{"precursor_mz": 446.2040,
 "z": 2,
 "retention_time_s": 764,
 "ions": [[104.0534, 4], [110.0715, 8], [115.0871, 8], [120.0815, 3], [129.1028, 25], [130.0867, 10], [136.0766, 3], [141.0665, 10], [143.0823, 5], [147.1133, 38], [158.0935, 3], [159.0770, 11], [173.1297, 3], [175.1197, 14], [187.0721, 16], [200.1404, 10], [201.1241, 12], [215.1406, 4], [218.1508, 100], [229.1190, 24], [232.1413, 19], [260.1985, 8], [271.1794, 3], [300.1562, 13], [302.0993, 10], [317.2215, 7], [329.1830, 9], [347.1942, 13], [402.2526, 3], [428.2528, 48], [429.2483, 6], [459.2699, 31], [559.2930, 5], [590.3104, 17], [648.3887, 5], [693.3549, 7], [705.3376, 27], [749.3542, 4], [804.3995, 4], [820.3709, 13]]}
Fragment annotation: 175.1197 [y1+], 459.2699 [y4+], 590.3104 [y5+], 705.3376 [y6+], 820.3709 [y7+], 187.0721 [b2+], 302.0993 [b3+], 158.0935 [y1-NH3+], 271.1794 [y2-NH3+], 159.0770 [a2+], 104.0534 [M immonium]
Best match: ADDMGNLR
Probability correct: 0.99
Modifications: none; Share of listed intensity explained: 26%; Backbone bonds with an ion: 5 of 7; Taxon: Nitratidesulfovibrio vulgaris; Order not fixed by the main ion series: G5-L7

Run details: Organisms in this study: Nitratidesulfovibrio vulgaris str. Hildenborough and Methanococcus maripaludis S2. Sample details: material: whole cells; medium: CCMA medium, anaerobic, 37 °C; time: stationary phase. enzyme=trypsin. How were the spectra acquired? On Orbitrap Exploris 480, using HCD.